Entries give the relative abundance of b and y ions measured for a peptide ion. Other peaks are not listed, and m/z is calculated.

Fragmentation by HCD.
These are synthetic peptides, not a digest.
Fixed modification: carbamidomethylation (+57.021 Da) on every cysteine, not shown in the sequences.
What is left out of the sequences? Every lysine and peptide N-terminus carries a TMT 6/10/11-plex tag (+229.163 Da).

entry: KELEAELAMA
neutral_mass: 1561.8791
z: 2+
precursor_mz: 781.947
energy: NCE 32
peak_mz: [221.095, 515.321, 579.842, 587.428, 636.384, 671.903, 716.471, 737.423, 958.597, 1029.635, 1158.677, 1271.761, 1342.798]
height: [7, 13, 100, 2, 75, 68, 1, 5, 3, 2, 7, 3, 2]
ion: ["y2", "b5 2+", "b6 2+", "b1", "b7 2+", "b8 2+", "b2", "b9 2+", "b4", "b5", "b6", "b7", "b8"]

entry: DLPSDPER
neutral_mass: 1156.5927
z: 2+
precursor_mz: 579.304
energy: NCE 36
peak_mz: [175.119, 345.197, 401.214, 458.281, 555.334, 642.366, 700.326, 757.393, 813.410, 983.488]
height: [22, 19, 100, 18, 1, 3, 4, 63, 7, 2]
ion: ["y1", "b1", "y3", "b2", "b3", "b4", "y6", "b5", "y7", "b7"]

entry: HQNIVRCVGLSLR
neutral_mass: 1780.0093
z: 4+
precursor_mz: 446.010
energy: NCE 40
peak_mz: [175.119, 184.118, 248.147, 288.203, 305.169, 320.852, 361.711, 367.229, 375.235, 411.245, 472.270, 480.774, 488.319, 489.296, 495.288, 530.308, 536.306, 545.341, 569.311, 586.850, 609.331, 643.872, 644.409, 647.356, 707.901, 722.415, 804.440, 821.483]
height: [100, 24, 14, 13, 16, 2, 3, 71, 33, 3, 7, 9, 9, 8, 15, 24, 3, 37, 3, 11, 12, 11, 13, 5, 3, 4, 19, 2]
ion: ["y1", "b1 2+", "b2 2+", "y2", "b3 2+", "y8 3+", "b4 2+", "b1", "y3", "b5 2+", "y12 3+", "y8 2+", "y4", "b6 2+", "b2", "y9 2+", "b12 3+", "y5", "b7 2+", "y10 2+", "b3", "y11 2+", "y6", "b9 2+", "y12 2+", "b4", "y7", "b5"]

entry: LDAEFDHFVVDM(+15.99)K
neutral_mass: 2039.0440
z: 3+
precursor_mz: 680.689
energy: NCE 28
peak_mz: [376.276, 458.281, 492.275, 523.311, 529.261, 560.805, 602.795, 638.338, 652.330, 658.361, 701.864, 737.406, 759.377, 836.475, 920.456, 983.543, 1057.515]
height: [13, 6, 3, 19, 100, 10, 97, 45, 84, 10, 29, 42, 23, 29, 26, 10, 6]
ion: ["y1", "b2", "y6 2+", "y2", "b7 2+", "y7 2+", "b8 2+", "y3", "b9 2+", "b4", "b10 2+", "y4", "b11 2+", "y5", "b6", "y6", "b7"]

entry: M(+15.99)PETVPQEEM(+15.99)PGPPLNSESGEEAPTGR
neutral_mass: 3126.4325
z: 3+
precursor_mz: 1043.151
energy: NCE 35
peak_mz: [175.119, 232.140, 333.188, 377.206, 430.241, 501.278, 603.301, 630.321, 704.349, 722.339, 770.866, 799.376, 803.417, 816.385, 847.903, 903.417, 1028.528, 1032.459, 1119.491, 1157.571, 1233.534, 1286.614, 1346.618, 1433.649, 1443.671, 1540.724, 1597.745, 1694.798]
height: [11, 4, 3, 23, 43, 32, 6, 13, 31, 8, 68, 3, 100, 11, 19, 25, 8, 11, 27, 7, 32, 14, 9, 10, 31, 33, 11, 35]
ion: ["y1", "y2", "y3", "b1", "y4", "y5", "b3", "y6", "b4", "y14 2+", "y15 2+", "y16 2+", "b5", "y8", "y17 2+", "y9", "b7", "y10", "y11", "b8", "y12", "b9", "y13", "b10", "y14", "y15", "y16", "y17"]

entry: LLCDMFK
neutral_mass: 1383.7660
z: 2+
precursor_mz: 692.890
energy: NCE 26
peak_mz: [343.254, 376.276, 456.338, 523.344, 616.369, 654.385, 731.396, 769.412, 862.436, 929.442, 1042.526]
height: [66, 39, 42, 17, 12, 100, 95, 17, 13, 36, 50]
ion: ["b1", "y1", "b2", "y2", "b3", "y3", "b4", "y4", "b5", "y5", "y6"]

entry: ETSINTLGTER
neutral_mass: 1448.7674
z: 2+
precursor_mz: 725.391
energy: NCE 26
peak_mz: [175.119, 359.213, 460.260, 462.231, 547.292, 660.377, 774.419, 790.405, 875.467, 988.551, 990.521, 1045.573, 1091.569, 1146.620, 1275.663]
height: [96, 82, 19, 18, 25, 30, 32, 18, 30, 54, 49, 18, 100, 16, 77]
ion: ["y1", "b1", "b2", "y4", "b3", "b4", "b5", "y7", "b6", "b7", "y9", "b8", "y10", "b9", "b10"]

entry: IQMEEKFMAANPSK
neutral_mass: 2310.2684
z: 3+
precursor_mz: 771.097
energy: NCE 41
peak_mz: [280.684, 343.254, 376.276, 408.742, 463.308, 471.313, 560.361, 602.353, 609.352, 674.403, 682.886, 726.426, 731.396, 745.441, 748.406, 783.925, 816.478, 819.443, 860.439, 876.465, 947.518, 1094.587, 1217.696]
height: [2, 77, 100, 2, 19, 44, 92, 20, 25, 25, 29, 6, 21, 20, 27, 16, 16, 11, 27, 15, 12, 11, 3]
ion: ["y3 2+", "b1", "y1", "y6 2+", "y2", "b2", "y3", "b3", "b6 2+", "y4", "b7 2+", "y9 2+", "b4", "y5", "b8 2+", "b9 2+", "y6", "b10 2+", "b5", "b11 2+", "y7", "y8", "b6"]

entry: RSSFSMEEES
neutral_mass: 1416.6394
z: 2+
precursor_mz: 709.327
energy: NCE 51
peak_mz: [106.050, 386.271, 397.722, 463.242, 473.303, 527.763, 560.335, 592.284, 707.404, 794.436, 925.476, 1054.519]
height: [100, 48, 75, 9, 10, 10, 22, 5, 31, 54, 11, 5]
ion: ["y1", "b1", "b5 2+", "b6 2+", "b2", "b7 2+", "b3", "b8 2+", "b4", "b5", "b6", "b7"]

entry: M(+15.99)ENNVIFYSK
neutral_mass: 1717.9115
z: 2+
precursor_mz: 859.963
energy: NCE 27
peak_mz: [376.276, 377.206, 463.308, 506.248, 620.291, 626.371, 734.334, 773.440, 833.402, 886.524, 946.487, 985.592, 1093.555, 1099.635, 1213.678, 1256.618, 1342.720]
height: [48, 25, 67, 22, 10, 57, 19, 100, 40, 85, 39, 18, 17, 11, 18, 11, 9]
ion: ["y1", "b1", "y2", "b2", "b3", "y3", "b4", "y4", "b5", "y5", "b6", "y6", "b7", "y7", "y8", "b8", "y9"]

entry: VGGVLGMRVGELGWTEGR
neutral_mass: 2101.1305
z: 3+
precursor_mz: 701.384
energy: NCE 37
peak_mz: [175.119, 232.140, 329.239, 361.183, 386.260, 443.282, 462.231, 500.302, 542.350, 549.836, 578.347, 642.868, 648.310, 655.434, 695.848, 699.410, 705.331, 712.456, 724.359, 727.921, 780.901, 818.416, 820.961, 843.496, 871.485, 887.457, 936.006, 947.458, 964.517, 1004.480, 1103.548]
height: [35, 100, 30, 7, 9, 16, 13, 26, 41, 3, 4, 45, 7, 28, 3, 13, 37, 37, 6, 42, 6, 34, 23, 11, 21, 49, 33, 4, 18, 31, 20]
ion: ["y1", "y2", "b1", "y3", "b2", "b3", "y4", "b8 2+", "b4", "b9 2+", "b10 2+", "b11 2+", "y5", "b5", "y12 2+", "b12 2+", "y6", "b6", "y13 2+", "b13 2+", "y14 2+", "y7", "b14 2+", "b7", "b15 2+", "y17 2+", "b16 2+", "y8", "b17 2+", "y9", "y10"]